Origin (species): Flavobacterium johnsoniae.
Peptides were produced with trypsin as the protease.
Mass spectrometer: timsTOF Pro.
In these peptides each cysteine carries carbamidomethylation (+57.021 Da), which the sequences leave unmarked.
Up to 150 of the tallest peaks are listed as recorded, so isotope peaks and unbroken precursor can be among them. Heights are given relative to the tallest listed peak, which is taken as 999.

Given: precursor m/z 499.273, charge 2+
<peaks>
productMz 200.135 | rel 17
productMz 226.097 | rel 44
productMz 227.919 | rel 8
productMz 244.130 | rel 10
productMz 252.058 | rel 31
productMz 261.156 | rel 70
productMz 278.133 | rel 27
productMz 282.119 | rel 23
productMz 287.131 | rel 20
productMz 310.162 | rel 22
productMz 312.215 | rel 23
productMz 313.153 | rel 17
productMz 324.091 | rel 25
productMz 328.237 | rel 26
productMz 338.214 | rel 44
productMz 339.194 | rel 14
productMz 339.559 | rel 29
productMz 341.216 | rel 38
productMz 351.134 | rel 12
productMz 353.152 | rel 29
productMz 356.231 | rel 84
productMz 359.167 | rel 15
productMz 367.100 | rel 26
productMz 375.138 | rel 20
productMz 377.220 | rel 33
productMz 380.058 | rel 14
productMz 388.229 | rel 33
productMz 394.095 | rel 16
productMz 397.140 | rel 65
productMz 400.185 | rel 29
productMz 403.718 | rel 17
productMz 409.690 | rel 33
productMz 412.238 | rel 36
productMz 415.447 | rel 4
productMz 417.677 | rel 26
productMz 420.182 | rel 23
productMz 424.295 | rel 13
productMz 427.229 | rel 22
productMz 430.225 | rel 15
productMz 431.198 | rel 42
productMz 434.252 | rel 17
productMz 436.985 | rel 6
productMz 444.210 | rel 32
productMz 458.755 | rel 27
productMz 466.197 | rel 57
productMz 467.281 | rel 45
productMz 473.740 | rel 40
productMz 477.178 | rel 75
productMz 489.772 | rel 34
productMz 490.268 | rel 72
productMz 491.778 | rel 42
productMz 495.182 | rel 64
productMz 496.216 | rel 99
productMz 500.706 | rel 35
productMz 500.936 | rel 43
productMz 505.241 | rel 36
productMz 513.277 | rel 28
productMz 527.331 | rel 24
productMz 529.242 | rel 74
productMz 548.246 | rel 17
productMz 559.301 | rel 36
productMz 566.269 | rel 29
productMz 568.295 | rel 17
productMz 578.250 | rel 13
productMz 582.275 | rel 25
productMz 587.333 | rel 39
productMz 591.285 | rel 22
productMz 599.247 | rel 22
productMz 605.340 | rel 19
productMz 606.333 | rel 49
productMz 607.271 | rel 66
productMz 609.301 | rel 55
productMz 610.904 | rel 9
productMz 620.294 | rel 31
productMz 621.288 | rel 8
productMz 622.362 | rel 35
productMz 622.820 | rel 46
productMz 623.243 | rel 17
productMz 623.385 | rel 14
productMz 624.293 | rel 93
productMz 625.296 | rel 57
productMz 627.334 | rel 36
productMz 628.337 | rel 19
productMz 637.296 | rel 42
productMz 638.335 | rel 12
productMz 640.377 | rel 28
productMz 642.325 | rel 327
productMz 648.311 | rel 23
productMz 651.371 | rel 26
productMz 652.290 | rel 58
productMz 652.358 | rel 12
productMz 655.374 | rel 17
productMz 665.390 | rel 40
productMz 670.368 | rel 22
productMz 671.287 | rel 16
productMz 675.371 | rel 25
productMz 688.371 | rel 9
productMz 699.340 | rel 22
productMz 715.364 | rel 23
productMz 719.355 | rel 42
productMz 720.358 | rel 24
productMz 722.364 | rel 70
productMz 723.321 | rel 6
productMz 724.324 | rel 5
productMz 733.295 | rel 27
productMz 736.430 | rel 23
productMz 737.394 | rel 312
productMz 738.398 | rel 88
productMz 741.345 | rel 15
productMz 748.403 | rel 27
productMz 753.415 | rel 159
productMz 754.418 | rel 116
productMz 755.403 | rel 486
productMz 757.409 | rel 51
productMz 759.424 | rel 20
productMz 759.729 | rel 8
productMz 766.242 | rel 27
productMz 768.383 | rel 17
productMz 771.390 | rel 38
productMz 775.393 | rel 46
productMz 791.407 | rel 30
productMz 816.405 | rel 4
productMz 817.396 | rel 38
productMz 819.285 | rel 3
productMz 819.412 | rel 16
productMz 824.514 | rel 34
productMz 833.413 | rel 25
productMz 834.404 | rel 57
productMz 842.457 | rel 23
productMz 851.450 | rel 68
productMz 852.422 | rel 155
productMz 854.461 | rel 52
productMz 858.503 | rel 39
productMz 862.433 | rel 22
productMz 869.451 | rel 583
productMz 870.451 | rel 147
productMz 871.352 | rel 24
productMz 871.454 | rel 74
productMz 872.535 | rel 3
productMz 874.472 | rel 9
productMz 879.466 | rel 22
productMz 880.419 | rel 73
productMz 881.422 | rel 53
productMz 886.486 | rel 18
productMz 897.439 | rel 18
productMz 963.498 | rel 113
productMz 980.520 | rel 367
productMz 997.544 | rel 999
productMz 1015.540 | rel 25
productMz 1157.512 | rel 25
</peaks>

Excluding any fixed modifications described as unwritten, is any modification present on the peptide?
Yes, list oxidation on H5.

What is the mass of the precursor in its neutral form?
996.531 Da, i.e. (m/z − 1.00728) × 2.

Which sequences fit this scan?
KNIIH[+15.9949]DNK
How sure: 0.90
Alternatives: none

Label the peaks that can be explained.
mz,ion
997.544,precursor
869.451,y7
755.403,y6
642.325,y5
737.394,b6
852.422,y7-NH3
870.451,y7 iso1
496.216,int IH[+15.9949]DN
738.398,b6 iso1
356.231,b3
871.454,y7 iso2
529.242,y4
490.268,precursor-H2O²⁺
261.156,y2
851.450,b7
834.404,b7-NH3
338.214,b3-H2O
622.362,b5
328.237,a3
833.413,b7-H2O
605.340,b5-NH3
313.153,y5-NH3²⁺
244.130,y2-NH3

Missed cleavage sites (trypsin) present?
1 in total, after K1.

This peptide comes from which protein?
Small ribosomal subunit protein bS20 (rpsT, A5FA35), residues 61 to 68.

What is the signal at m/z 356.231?
Identity of m/z 356.231: b3 - the first 3 residues (KNI), charge 1+.